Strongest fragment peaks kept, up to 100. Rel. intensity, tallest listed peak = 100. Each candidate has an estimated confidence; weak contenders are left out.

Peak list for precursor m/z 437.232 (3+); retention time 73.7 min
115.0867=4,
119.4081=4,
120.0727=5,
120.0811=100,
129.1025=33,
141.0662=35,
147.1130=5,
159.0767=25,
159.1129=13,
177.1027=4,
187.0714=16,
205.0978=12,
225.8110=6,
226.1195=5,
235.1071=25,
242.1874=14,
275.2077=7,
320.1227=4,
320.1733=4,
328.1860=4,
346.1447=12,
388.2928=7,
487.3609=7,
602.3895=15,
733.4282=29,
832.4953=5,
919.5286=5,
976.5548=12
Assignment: ADFGSVMDVLKK
Conf.: very strong
Modified residues: none
Explained intensity: 76%
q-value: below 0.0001
Protein's organism: Solanum lycopersicum
Precursor neutral mass: 1308.674 Da
Peak annotations: 120.08 imm(F) | 129.10 y1-H2O | 733.43 y6 | 159.08 a2 | 187.07 b2 | 602.39 y5 | 242.19 internal LK | 205.10 internal FG | 346.14 internal VMD | 976.55 y9 | 275.21 y2 | 388.29 y3 | 487.36 y4 | 832.50 y7 | 147.11 y1 | 919.53 y8 | 320.12 internal DFG | 328.19 internal DVL | 177.10 internal FG-CO

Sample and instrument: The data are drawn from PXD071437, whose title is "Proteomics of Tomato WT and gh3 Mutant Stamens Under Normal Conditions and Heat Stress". Sample from Solanum lycopersicum. Experimental condition: strain: Micro-Tom; material: stamens from 10 mm floral buds. The sample was digested using trypsin. Instrument used: Q Exactive.